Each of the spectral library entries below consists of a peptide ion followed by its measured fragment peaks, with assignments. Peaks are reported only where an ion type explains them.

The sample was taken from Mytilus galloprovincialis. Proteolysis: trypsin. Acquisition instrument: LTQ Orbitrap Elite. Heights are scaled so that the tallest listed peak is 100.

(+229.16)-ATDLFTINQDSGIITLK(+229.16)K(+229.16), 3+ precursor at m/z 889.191
120.080,"25" (immonium F)
230.168,"100" (cleaved tag)
273.211,"6" (a1)
301.205,"8" (b1)
376.272,"18" (y1)
517.278,"57" (b3)
630.364,"40" (b4)
733.526,"24" (y2)
749.433,"8" (a5)
777.427,"26" (b5)
846.606,"8" (y3)
860.465,"20" (b6-H2O)
878.483,"23" (b6)
947.653,"18" (y4)
1060.731,"9" (y5)
1317.865,"10" (y8)
Chance of being right: 99%

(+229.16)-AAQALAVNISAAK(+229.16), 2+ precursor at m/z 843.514
230.168,"100" (cleaved tag)
273.211,"20" (a1)
301.205,"30" (b1)
344.247,"12" (a2)
372.243,"22" (b2)
376.273,"28" (y1)
447.309,"15" (y2)
472.304,"18" (a3)
500.299,"42" (b3)
518.347,"13" (y3)
543.344,"17" (a4)
571.335,"42" (b4)
605.378,"18" (y4)
684.417,"33" (b5)
718.462,"7" (y5)
755.457,"43" (b6)
854.522,"9" (b7)
931.566,"10" (y7)
1002.600,"12" (y8)
Chance of being right: 99%

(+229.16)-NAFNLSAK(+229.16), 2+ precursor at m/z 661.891
120.080,"5" (immonium F)
230.168,"100" (cleaved tag)
316.216,"17" (a1)
333.153,"5" (int(AFN))
344.211,"50" (b1)
376.273,"26" (y1)
387.253,"29" (a2)
415.247,"40" (b2)
447.310,"16" (y2)
534.345,"25" (y3)
562.315,"26" (b3)
647.426,"12" (y4)
648.362,"11" (a4)
659.325,"2" (b4-NH3)
676.356,"51" (b4)
761.461,"11" (y5)
789.439,"13" (b5)
876.472,"13" (b6)
908.530,"10" (y6)
929.490,"4" (b7-H2O)
947.500,"4" (b7)
979.574,"6" (y7)
1322.770,"13" (parent)
Chance of being right: 99%